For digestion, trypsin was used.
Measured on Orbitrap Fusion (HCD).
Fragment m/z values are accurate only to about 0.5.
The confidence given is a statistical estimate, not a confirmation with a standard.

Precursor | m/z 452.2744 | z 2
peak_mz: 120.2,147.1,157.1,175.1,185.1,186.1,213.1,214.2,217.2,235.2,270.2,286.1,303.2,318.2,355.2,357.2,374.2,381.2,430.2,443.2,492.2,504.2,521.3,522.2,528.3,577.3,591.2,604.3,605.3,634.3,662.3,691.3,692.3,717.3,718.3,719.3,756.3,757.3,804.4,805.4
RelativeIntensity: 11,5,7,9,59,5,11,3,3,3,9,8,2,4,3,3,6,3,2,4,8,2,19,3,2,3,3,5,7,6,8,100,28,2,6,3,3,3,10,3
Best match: VIGLFAQR, 99%
Monoisotopic mass: 902.5338 Da | Precursor mass error: +0.5 ppm | Intensity explained: 79% | Backbone bonds with an ion: 7 of 7 | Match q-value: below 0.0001 | Residues the ladder does not order: none
Marked peaks: {"y6": 691.3, "a2": 185.1, "y6 13C": 692.3, "y4": 521.3, "b2": 213.1, "imm. F": 120.2, "y7": 804.4, "y1": 175.1, "b3": 270.2, "y2-NH3": 286.1, "y1-H2O": 157.1, "y3": 374.2, "y5": 634.3, "precursor-H2O^2+": 443.2, "y4 13C": 522.2, "y3-NH3": 357.2, "y7 13C": 805.4, "a4": 355.2, "y2": 303.2, "y4-NH3": 504.2}